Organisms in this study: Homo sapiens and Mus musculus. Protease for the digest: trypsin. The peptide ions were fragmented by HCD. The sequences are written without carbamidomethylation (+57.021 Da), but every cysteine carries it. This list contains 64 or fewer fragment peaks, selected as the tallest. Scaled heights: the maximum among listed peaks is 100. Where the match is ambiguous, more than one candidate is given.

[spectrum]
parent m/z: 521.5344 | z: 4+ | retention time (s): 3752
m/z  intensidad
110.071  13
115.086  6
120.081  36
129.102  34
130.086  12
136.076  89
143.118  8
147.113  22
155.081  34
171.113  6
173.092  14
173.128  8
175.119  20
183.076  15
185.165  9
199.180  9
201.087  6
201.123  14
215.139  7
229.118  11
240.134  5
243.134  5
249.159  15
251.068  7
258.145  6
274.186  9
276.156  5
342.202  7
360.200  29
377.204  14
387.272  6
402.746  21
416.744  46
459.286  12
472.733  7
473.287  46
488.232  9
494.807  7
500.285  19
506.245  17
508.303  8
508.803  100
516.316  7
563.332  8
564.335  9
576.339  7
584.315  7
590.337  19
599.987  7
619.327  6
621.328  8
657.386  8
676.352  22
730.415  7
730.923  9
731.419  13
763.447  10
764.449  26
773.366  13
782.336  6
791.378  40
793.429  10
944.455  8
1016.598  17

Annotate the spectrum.
y1 +K = 147.113, y2 +E = 276.156, y3 +T = 377.204, y4 +E = 506.245, y5 +L = 619.327, y6 +G = 676.352, y7 +D = 791.378, b2 +TL = 215.139, b4 +RH = 508.303, b6(2+) +PN = 360.200, b7(2+) +I = 416.744, b8(2+) +L = 473.287, b9 +A = 1016.598, b9(2+) = 508.803, b10(2+) +Y = 590.337, y1-H2O = 129.102, y1-NH3 = 130.086, y2-H2O = 258.145, y4-H2O = 488.232, y7-H2O = 773.366, b9-NH3(2+) = 500.285, int. GL-CO = 143.118, int. GL = 171.113, int. ID-CO = 201.123, int. ID = 229.118, int. LE = 243.134, immonium H = 110.071, immonium Y = 136.076

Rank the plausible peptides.
TLRHPNILAYIDGLETEK
Probability correct: 99%

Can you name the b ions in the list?
b2, b4, b6, b7, b8, b9 and b10.

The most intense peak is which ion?
Assignment for m/z 508.803: b9(2+), i.e. the first 9 residues (TLRHPNILA), charge 2+.